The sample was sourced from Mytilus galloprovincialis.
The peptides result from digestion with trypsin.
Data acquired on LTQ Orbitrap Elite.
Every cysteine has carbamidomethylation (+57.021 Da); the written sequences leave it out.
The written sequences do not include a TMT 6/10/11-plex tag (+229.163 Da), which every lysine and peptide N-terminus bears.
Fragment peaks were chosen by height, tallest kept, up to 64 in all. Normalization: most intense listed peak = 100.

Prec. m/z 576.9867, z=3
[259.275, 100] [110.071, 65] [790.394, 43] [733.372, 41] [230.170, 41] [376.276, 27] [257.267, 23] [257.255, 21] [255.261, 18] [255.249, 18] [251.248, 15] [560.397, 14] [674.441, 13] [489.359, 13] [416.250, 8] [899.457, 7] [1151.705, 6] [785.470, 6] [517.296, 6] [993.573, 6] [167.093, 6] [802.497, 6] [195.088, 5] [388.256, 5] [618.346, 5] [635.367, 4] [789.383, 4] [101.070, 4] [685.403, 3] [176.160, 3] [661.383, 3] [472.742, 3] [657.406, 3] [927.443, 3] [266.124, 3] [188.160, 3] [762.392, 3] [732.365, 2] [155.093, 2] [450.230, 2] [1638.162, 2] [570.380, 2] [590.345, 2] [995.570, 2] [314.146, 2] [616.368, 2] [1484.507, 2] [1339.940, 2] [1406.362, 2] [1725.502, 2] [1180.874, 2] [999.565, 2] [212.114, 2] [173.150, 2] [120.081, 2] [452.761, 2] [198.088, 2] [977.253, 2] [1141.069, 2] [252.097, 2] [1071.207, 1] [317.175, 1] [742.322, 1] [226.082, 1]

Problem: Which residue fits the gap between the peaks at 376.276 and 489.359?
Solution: The two peaks differ by 113.083; this matches leucine or isoleucine (L/I), residue mass 113.084.

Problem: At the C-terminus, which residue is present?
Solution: The residue is lysine (K).

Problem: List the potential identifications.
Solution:
#1 WTTDGHQNALK (near certain)

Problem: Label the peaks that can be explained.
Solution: 101.070 (immonium Q); 110.071 (immonium H); 167.093 (int(GH-CO)); 195.088 (int(GH)); 230.170 (tag ion); 266.124 (int(HQ)); 314.146 (int(QNA)); 376.276 (y1); 388.256 (a1); 416.250 (b1); 489.359 (y2); 517.296 (b2); 560.397 (y3); 590.345 (a3); 618.346 (b3); 674.441 (y4); 733.372 (b4); 785.470 (y5-NH3); 790.394 (b5); 802.497 (y5)